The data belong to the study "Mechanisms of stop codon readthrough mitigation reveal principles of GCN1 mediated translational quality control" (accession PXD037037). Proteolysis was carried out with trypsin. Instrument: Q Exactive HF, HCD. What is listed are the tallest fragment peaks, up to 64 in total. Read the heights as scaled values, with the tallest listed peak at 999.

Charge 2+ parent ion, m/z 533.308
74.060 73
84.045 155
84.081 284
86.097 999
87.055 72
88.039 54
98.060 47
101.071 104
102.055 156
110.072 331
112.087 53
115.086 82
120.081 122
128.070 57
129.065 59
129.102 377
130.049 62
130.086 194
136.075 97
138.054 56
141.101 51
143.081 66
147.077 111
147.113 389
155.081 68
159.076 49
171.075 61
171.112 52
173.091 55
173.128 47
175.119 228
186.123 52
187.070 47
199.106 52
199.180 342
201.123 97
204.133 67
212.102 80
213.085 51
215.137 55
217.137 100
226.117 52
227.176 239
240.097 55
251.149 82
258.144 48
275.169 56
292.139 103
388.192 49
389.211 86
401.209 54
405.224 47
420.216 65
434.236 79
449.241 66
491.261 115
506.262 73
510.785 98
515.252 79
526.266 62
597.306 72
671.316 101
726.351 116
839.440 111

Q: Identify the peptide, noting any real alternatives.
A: LLIEAHNQK
Posterior probability: 0.99
Not ruled out: none

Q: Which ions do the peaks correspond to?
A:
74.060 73 ?
84.045 155 imm E-18
84.081 284 imm K-17
86.097 999 imm L/I
87.055 72 imm N
88.039 54 ?
98.060 47 ?
101.071 104 imm Q
102.055 156 imm E
110.072 331 imm H
112.087 53 ?
115.086 82 ?
120.081 122 ?
128.070 57 ?
129.065 59 ?
129.102 377 y1-18
130.049 62 ?
130.086 194 y1-17
136.075 97 ?
138.054 56 ?
141.101 51 ?
143.081 66 ?
147.077 111 ?
147.113 389 y1
155.081 68 ?
159.076 49 ?
171.075 61 ?
171.112 52 ?
173.091 55 ?
173.128 47 ?
175.119 228 ?
186.123 52 ?
187.070 47 ?
199.106 52 ?
199.180 342 a2
201.123 97 ?
204.133 67 ?
212.102 80 ?
213.085 51 ?
215.137 55 ?
217.137 100 ?
226.117 52 ?
227.176 239 b2
240.097 55 ?
251.149 82 ?
258.144 48 y2-17
275.169 56 y2
292.139 103 ?
388.192 49 ?
389.211 86 y3
401.209 54 ?
405.224 47 ?
420.216 65 y7^2
434.236 79 ?
449.241 66 ?
491.261 115 ?
506.262 73 ?
510.785 98 ?
515.252 79 ?
526.266 62 y4
597.306 72 y5
671.316 101 ?
726.351 116 y6
839.440 111 y7

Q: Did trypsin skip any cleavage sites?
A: No site was missed.

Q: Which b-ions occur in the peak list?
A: b2.

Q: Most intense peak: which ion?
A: That's imm L/I at m/z 86.097, in other words the immonium ion of leucine or isoleucine.

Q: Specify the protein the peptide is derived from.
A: Elongator complex protein 3 (elpc-3, Q23651, Caenorhabditis elegans), residues 21 to 29.